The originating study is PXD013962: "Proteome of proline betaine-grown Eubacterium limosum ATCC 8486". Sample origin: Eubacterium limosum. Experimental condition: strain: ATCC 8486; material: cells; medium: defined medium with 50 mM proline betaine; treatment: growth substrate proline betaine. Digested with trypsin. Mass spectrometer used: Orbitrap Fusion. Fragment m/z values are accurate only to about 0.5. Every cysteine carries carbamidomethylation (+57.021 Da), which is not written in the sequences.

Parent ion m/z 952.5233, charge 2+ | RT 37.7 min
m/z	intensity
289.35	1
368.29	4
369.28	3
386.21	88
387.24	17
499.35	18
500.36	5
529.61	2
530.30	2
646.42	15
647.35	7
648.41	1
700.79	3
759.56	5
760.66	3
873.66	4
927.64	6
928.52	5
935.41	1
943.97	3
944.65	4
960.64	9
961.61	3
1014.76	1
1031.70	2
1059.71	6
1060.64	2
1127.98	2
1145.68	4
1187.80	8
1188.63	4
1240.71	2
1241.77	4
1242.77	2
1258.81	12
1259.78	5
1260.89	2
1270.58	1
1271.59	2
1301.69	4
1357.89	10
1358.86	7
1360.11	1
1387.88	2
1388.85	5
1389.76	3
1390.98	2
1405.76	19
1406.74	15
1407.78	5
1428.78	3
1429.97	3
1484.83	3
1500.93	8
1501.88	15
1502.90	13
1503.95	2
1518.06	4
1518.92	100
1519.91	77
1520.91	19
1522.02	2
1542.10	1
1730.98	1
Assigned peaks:
- 289.35: y2 +NR
- 386.21: y3 +P
- 499.35: y4 +I
- 646.42: y5 +F
- 759.56: y6 +I
- 873.66: y7 +N
- 960.64: y8 +S
- 1059.71: y9 +V
- 1187.80: y10 +Q
- 1357.89: y12 +GL
- 1428.78: y13 +A
- 944.65: b9
- 1031.70: b10 +S
- 1145.68: b11 +N
- 1258.81: b12 +I
- 1405.76: b13 +F
- 1518.92: b14 +I
- 368.29: y3-H2O
- 927.64: b9-NH3
- 1240.71: b12-H2O
- 1241.77: b12-NH3
- 1387.88: b13-H2O
- 1388.85: b13-NH3
- 1500.93: b14-H2O
- 1501.88: b14-NH3
- 387.24: y3 isotope
- 500.36: y4 isotope
- 647.35: y5 isotope
- 760.66: y6 isotope
- 961.61: y8 isotope
- 1060.64: y9 isotope
- 1188.63: y10 isotope
- 1242.77: b12-NH3 isotope
- 1259.78: b12 isotope
- 1358.86: y12 isotope
- 1389.76: b13-NH3 isotope
- 1406.74: b13 isotope
- 1429.97: y13 isotope
- 1502.90: b14-NH3 isotope
- 1519.91: b14 isotope
First choice: TFNLAGLQVSNIFIPNR
Confidence: 99%
Molecular formula: C87H138N24O24 | Calculated mass: 1903.0316 Da | Explained intensity: 88% | Backbone bonds with an ion: 11 of 16 | Source protein: cysteine-S-conjugate beta-lyase (B2M23_08260, A0AAC9W309) | Species: Eubacterium limosum | Precursor neutral mass: 1903.032 Da | Order not fixed by the main ion series: T1-L4, G6-L7, N16-R17